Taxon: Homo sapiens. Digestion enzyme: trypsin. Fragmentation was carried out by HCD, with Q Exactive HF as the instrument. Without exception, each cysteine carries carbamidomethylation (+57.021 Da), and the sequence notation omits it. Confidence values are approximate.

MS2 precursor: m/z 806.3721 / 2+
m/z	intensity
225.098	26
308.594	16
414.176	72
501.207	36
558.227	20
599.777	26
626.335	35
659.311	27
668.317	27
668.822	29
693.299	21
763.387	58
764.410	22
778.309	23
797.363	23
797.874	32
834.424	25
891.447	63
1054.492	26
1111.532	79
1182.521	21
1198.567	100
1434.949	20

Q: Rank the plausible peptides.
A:
  [Acetyl]-AYHSGYGAHGSK[Acetyl]HR	99%

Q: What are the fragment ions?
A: 225.098: int HS; 414.176: b3; 501.207: b4; 558.227: b5; 599.777: y11^2; 626.335: y5; 659.311: y12-H2O^2; 668.317: y12^2; 668.822: y12^2 iso1; 763.387: y6; 778.309: b7; 797.363: parent-H2O^2; 834.424: y7; 891.447: y8; 1111.532: y10; 1198.567: y11

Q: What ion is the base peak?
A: m/z: 1198.567 | Ion: y11 | Description: the last 11 residues (SGYGAHGSKHR), charge 1+

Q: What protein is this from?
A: Protein YIF1A (YIF1A, O95070), residues 2 to 15.

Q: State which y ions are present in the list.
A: y5, y6, y7, y8, y10, y11 and y12.